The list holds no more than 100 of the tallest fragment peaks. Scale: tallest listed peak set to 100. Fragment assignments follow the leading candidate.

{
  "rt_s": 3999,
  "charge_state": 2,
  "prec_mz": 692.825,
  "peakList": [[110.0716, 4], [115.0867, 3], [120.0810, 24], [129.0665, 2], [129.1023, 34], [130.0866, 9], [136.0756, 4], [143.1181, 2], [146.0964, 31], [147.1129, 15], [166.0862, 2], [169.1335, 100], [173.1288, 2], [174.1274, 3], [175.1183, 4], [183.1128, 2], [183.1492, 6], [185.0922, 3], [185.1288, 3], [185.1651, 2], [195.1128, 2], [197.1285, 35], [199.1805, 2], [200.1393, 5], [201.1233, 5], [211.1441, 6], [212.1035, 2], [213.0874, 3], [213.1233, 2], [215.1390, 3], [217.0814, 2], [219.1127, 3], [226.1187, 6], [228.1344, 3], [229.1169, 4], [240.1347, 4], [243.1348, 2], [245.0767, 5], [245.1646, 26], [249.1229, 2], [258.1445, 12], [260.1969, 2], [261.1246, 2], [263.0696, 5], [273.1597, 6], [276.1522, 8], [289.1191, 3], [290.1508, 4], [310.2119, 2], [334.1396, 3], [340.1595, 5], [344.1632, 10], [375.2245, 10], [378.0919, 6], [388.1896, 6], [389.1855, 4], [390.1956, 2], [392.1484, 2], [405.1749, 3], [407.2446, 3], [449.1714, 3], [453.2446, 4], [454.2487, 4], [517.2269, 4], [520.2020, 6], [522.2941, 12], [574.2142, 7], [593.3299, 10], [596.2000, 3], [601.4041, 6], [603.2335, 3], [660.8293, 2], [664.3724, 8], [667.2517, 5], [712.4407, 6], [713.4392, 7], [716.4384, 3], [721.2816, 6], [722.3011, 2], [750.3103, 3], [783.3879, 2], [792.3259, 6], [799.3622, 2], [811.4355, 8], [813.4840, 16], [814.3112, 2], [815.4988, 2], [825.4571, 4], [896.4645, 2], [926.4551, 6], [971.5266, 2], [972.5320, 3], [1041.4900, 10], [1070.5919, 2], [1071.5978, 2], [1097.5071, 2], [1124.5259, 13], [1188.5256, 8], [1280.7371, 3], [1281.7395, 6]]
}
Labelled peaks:
147.1129	y1 +K
276.1522	y2 +E
375.2245	y3 +V
522.2941	y4 +F
593.3299	y5 +A
664.3724	y6 +A
811.4355	y7 +F
926.4551	y8 +D
1041.4900	y9 +D
1188.5256	y10 +M(ox)
197.1285	b2 +(+26)-AV
344.1632	b3 +M(ox)
574.2142	b5 +DD
721.2816	b6 +F
792.3259	b7 +A
129.1023	y1-H2O
130.0866	y1-NH3
258.1445	y2-H2O
1124.5259	y10-CH4SO
799.3622	b8-CH4SO
169.1335	a2
660.8293	precursor-CH4SO^2
201.1233	internal VE-CO
219.1127	internal FA
229.1169	internal VE
263.0696	internal M(ox)D
290.1508	internal FAA
334.1396	internal DFA
405.1749	internal DFAA
120.0810	imm. F
Likeliest peptide: (+26)-AVM(ox)DDFAAFVEK
Match confidence: fairly high, 90%
Theoretical neutral mass: 1383.6381 Da; Explained intensity: 56%; Cleavages seen: 10 of 11; Protein match: Albumin (ALB, P02768); Protein positions: 570-581; Neutral mass: 1383.635 Da; Order not fixed by the main ion series: A1-V2

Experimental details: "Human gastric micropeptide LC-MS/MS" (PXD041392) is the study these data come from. Sample source (organism): Homo sapiens. Experimental condition: extract: 3-10 kDa ultrafiltration fraction. Enzyme: trypsin. MS instrument: Orbitrap Fusion Lumos | fragmentation: HCD.